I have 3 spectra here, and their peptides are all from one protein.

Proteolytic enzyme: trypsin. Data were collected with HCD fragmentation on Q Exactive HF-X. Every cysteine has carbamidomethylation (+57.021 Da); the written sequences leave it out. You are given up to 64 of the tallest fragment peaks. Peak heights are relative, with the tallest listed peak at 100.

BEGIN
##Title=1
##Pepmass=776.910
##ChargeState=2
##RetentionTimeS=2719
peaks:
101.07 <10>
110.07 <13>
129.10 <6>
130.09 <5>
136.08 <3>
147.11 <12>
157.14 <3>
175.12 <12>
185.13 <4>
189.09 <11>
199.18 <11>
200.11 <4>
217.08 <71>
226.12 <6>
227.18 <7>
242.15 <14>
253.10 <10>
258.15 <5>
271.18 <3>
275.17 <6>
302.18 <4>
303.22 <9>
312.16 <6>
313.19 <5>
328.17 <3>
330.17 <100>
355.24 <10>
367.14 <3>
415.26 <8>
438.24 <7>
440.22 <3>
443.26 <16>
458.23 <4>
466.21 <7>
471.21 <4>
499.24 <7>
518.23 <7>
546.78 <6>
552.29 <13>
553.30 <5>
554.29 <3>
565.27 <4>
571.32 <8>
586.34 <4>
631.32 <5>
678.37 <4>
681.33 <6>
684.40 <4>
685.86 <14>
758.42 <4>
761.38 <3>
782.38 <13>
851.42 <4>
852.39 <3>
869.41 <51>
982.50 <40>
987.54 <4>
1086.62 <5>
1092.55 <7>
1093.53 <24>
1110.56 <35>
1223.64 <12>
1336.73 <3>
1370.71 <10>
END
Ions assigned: 147.11 y1+ +K | 275.17 y2+ +Q | 438.24 y3+ +Y | 552.29 y4+ +N | 681.33 y5+ +E | 782.38 y6+ +T | 869.41 y7+ +S | 982.50 y8+ +L | 1110.56 y9+ +Q | 1223.64 y10+ +I | 1336.73 y11+ +L | 217.08 b2+ +SE | 330.17 b3+ +L | 443.26 b4+ +I | 571.32 b5+ +Q | 684.40 b6+ +L | 129.10 y1-H2O+ | 130.09 y1-NH3+ | 258.15 y2-NH3+ | 852.39 y7-NH3+ | 1092.55 y9-H2O+ | 1093.53 y9-NH3+ | 546.78 y9-H2O++ | 312.16 b3-H2O+ | 553.30 b5-H2O+ | 554.29 b5-NH3+ | 189.09 a2+ | 302.18 a3+ | 415.26 a4+ | 199.18 internal LI-CO | 227.18 internal LI | 242.15 internal IQ | 355.24 internal LIQ | 101.07 immonium Q | 136.08 immonium Y
Proposed sequence: SELIQLSTENYQK, 0.99
Further peaks fit a co-eluting peptide: HDNVVLIVDEEAAK (2+, m/z 776.42): 253.10 b2+ | 367.14 b3+ | 466.21 b4+ | 678.37 b6+ | 761.38 y7+ | 1086.62 y10+

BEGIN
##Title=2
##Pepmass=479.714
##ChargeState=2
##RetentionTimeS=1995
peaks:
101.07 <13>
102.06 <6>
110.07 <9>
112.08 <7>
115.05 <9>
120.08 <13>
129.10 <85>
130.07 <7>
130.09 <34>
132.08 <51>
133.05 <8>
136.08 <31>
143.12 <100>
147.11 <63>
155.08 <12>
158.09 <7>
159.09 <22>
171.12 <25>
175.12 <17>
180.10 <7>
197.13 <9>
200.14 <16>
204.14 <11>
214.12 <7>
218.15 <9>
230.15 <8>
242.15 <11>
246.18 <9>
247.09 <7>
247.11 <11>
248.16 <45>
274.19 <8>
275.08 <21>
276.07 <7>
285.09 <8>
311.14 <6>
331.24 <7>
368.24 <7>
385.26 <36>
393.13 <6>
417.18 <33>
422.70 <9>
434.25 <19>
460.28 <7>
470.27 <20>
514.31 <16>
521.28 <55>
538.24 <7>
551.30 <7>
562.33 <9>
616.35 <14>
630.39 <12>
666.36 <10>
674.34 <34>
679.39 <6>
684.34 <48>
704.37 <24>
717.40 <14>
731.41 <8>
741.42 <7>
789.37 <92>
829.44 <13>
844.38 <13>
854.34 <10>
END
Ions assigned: 147.11 y1+ +K | 248.16 y2+ +T | 434.25 y3+ +W | 521.28 y4+ +S | 684.34 y5+ +Y | 844.38 y6+ +C | 275.08 b2+ +NC | 129.10 y1-H2O+ | 130.09 y1-NH3+ | 230.15 y2-H2O+ | 247.09 a2+ | 133.05 immonium C(cam) | 136.08 immonium Y | 159.09 immonium W
Proposed sequence: NCYSWTK, 0.99
Further peaks fit a co-eluting peptide: GIDCEPIR (2+, m/z 480.24): 171.12 b2+ | 175.12 y1+ | 385.26 y3+ | 514.31 y4+ | 674.34 y5+ | 789.37 y6+

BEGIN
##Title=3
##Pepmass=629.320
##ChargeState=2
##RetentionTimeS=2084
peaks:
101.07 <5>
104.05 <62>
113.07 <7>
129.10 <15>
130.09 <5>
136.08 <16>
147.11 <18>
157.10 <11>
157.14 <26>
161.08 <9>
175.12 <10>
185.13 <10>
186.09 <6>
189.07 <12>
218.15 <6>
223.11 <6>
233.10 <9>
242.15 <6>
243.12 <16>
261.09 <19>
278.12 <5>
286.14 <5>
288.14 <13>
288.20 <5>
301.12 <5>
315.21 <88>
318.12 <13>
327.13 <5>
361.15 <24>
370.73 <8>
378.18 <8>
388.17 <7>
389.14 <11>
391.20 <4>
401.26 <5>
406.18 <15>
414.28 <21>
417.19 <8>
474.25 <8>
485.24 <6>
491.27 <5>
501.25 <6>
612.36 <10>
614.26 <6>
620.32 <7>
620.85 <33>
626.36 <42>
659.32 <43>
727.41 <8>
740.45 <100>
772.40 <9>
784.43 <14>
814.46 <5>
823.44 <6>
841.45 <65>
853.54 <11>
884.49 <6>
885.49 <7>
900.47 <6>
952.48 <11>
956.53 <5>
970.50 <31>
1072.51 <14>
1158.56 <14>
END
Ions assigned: 147.11 y1+ +K | 218.15 y2+ +A | 315.21 y3+ +P | 414.28 y4+ +V | 626.36 y6+ +PD | 727.41 y7+ +T | 784.43 y8+ +G | 841.45 y9+ +G | 970.50 y10+ +E | 1158.56 y12+ +GM | 157.10 b2+ +VG | 288.14 b3+ +M | 417.19 b4+ +E | 130.09 y1-NH3+ | 823.44 y9-H2O+ | 952.48 y10-H2O+ | 614.26 b7-H2O+ | 129.10 a2+ | 620.32 precursor-H2O++ | 161.08 internal GM-CO | 189.07 internal GM | 233.10 internal ME-CO | 261.09 internal ME | 318.12 internal GME | 104.05 immonium M
Proposed sequence: VGMEGGTPDVPAK, 0.99

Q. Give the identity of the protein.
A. ClbS/DfsB family four-helix bundle protein (RAK27_03565, A0AAW9K2P7, Carnobacterium maltaromaticum).

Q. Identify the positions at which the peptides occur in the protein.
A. SELIQLSTENYQK (8-20), VGMEGGTPDVPAK (66-78), NCYSWTK (131-137).

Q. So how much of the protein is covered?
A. The sequence coverage is 33 of 169 residues, equal to 20%.